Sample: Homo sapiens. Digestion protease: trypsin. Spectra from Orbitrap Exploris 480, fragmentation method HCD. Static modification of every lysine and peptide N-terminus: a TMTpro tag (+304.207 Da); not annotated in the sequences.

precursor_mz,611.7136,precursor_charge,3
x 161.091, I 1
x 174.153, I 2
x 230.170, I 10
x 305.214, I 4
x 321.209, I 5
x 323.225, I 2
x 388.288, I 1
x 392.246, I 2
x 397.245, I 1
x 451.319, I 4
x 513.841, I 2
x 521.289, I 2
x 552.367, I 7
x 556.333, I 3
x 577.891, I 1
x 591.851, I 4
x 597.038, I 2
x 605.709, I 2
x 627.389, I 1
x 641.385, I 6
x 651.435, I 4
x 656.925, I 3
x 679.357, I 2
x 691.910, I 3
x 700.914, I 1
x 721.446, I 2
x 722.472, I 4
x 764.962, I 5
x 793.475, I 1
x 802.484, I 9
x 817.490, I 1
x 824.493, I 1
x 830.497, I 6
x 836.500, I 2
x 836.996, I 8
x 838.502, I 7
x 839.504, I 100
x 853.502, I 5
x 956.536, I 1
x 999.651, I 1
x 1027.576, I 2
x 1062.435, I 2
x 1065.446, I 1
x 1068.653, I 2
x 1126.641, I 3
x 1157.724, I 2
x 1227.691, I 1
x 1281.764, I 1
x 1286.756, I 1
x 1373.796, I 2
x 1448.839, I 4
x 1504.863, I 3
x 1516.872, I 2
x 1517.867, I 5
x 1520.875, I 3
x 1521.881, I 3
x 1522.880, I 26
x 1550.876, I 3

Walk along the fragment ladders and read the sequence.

Precursor neutral mass is 1832.119 Da (m/z 611.7136, charge state 3+).

y ladder as read from the C-terminus, with water plus a proton (19.018) as the base:
y1 451.319: +432.301 = K(+304.21)
y2 552.367: +101.048 = T
y3 651.435: +99.068 = V
y4 722.472: +71.037 = A
Taking the last y ion from MH+ leaves 1110.65 = an open gap

Here is the b series, read from the N-terminus and starting from a proton (1.007):
b1 392.246: +391.239 = S with the terminal +304.21
b2 521.289: +129.043 = E
b4 679.357: +158.068 = a gap, perhaps A + S, or G + T
b? 1281.764: +602.407 = an open gap
What is left from the last b ion to MH+ less water: 533.35 = a gap, perhaps K(+304.21) + T

Across the two ladders, b 679.357 to the complement of y 722.472: 432.30 = K(+304.21)

So far the sequence reads SE[gap 158.068]KAVTK, with masses in place of the unread parts.

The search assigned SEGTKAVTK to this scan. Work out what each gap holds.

GT accounts for the 158.068 gap (calc. 158.069).
Peptide mass: 1832.119 Da (calculated).

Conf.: very high, 99%
Marked peaks:
* 305.214 = intact tag
* 392.246 = b1+
* 451.319 = y1+
* 521.289 = b2+
* 552.367 = y2+
* 556.333 = b5++
* 577.891 = y5++
* 591.851 = b6++
* 605.709 = precursor-H2O+++
* 641.385 = b7++
* 651.435 = y3+
* 656.925 = y7++
* 679.357 = b4+
* 691.910 = b8++
* 721.446 = y8++
* 722.472 = y4+
* 1281.764 = b7+